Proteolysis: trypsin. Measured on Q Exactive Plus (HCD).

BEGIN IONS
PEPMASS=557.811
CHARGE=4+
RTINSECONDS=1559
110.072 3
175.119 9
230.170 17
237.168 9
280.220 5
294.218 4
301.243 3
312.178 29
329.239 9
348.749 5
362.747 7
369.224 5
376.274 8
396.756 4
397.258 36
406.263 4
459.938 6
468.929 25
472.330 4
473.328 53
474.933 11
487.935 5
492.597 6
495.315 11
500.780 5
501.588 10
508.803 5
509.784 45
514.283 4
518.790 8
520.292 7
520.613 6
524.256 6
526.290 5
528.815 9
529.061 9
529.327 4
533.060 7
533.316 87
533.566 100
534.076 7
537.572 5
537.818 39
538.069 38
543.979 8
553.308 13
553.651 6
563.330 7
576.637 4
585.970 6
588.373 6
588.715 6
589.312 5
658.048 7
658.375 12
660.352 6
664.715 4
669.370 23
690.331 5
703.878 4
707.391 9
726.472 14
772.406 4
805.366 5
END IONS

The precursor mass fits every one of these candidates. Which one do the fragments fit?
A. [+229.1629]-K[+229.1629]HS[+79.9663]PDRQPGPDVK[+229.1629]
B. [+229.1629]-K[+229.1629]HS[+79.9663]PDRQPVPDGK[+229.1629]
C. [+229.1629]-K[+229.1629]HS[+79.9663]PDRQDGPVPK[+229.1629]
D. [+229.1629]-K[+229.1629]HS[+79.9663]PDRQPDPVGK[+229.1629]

Best fit: C

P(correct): 99%
What each peak is:
110.072 → imm. H
230.170 → cleaved tag
237.168 → y2^2
294.218 → b1^2
362.747 → b2^2
376.274 → y1
397.258 → b3-H3PO4^2
473.328 → y2
501.588 → b8^3
533.316 → p-H3PO4^4
533.566 → p-H3PO4^4 13C
553.308 → p-H2O^4
563.330 → y8^2
585.970 → b11^3
669.370 → y10^2
703.878 → y11-H3PO4^2
726.472 → y5
772.406 → y12-H3PO4^2